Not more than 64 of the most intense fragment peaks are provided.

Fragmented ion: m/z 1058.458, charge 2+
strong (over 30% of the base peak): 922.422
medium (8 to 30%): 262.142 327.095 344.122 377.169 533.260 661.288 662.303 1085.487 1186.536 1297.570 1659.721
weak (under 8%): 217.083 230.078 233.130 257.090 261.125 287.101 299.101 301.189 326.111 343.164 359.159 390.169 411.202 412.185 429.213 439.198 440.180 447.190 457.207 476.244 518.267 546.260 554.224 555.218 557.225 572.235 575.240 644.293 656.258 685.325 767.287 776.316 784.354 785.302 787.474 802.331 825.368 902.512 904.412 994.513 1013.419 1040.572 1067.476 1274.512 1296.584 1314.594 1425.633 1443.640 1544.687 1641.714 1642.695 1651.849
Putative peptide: DNGGIDTEQTYPYEGVDDK (confidence 0.99)
PTMs: none; Calculated mass: 2114.8916 Da; Share of listed intensity explained: 84%; Bonds covered: 16 of 18; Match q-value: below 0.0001; Organism: Bombyx mori; Precursor neutral mass: 2114.901 Da
Ion assignments: 262.142: y2, 377.169: y3, 476.244: y4, 533.260: y5, 662.303: y6, 825.368: y7, 922.422: y8, 1085.487: y9, 1186.536: y10, 1314.594: y11, 1443.640: y12, 1544.687: y13, 1659.721: y14, 230.078: b2, 287.101: b3, 344.122: b4, 457.207: b5, 572.235: b6, 802.331: b8, 359.159: y3-H2O, 644.293: y6-H2O, 904.412: y8-H2O, 1067.476: y9-H2O, 1296.584: y11-H2O, 1297.570: y11-NH3, 1425.633: y12-H2O, 1641.714: y14-H2O, 1642.695: y14-NH3, 326.111: b4-H2O, 327.095: b4-NH3, 439.198: b5-H2O, 440.180: b5-NH3, 554.224: b6-H2O, 656.258: b7-NH3, 785.302: b8-NH3, 1013.419: b10-H2O, 429.213: a5, 217.083: int. DT, 233.130: int. YP-CO, 261.125: int. YP, 343.164: int. GGID, 390.169: int. PYE, 447.190: int. PYEG, 546.260: int. PYEGV, 661.288: int. PYEGVD

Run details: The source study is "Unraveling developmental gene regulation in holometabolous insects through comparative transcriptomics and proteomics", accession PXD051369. Source organism: Bombyx mori. Sample details: material: whole animal; time: egg, freshly laid (white); stage: egg. Protein digestion was performed with trypsin. MS2 spectra: HCD, acquired on Orbitrap Exploris 480.